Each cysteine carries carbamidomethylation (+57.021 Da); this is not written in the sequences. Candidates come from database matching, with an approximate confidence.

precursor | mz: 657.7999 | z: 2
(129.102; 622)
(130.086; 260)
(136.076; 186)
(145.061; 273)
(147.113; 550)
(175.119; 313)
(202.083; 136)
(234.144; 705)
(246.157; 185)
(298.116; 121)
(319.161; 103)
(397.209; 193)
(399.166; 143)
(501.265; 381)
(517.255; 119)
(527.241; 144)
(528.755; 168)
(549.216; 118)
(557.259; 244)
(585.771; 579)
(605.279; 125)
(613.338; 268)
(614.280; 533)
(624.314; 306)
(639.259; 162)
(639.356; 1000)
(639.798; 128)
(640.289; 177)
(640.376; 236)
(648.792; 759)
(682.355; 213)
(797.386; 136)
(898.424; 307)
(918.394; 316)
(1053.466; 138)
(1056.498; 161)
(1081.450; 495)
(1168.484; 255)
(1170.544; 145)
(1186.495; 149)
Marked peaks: 147.113 = y1 +K; 234.144 = y2 +S; 397.209 = y3 +Y; 682.355 = y5 +RE; 797.386 = y6 +D; 898.424 = y7 +T; 1056.498 = y9 +GT; 528.755 = y9^2; 557.259 = y10^2 +G; 1170.544 = y11 +G; 585.771 = y11^2; 614.280 = y12^2 +G; 145.061 = b2 +SG; 202.083 = b3 +G; 918.394 = b10; 1081.450 = b11 +Y; 1168.484 = b12 +S; 129.102 = y1-H2O; 130.086 = y1-NH3; 605.279 = y12-H2O^2; 298.116 = b5-H2O; 399.166 = b6-H2O; 648.792 = prec-H2O^2; 136.076 = Imm-Y
Putative peptide: SGGGGTTDREYSK (confidence 0.99)
Monoisotopic mass: 1313.5848 Da
Precursor error: +0.4 ppm
Matched intensity: 66%
Cleavages seen: 10 of 12
Stretches of unproven order: G5-T6, R9-E10

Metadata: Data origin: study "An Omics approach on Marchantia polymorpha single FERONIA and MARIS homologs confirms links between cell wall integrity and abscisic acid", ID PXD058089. The biological source of the sample is Marchantia polymorpha. Sample conditions: run type: fraction series; material: thallus with rhizoids; pooled conditions: Tak-1, Tak-2, Mpfer-1, Mpmri-1; extract: strong cation exchange fractionation; fraction: SCX fraction 7. The digestion used trypsin. The fragmentation method was HCD, and the measurements were made on Q Exactive Plus.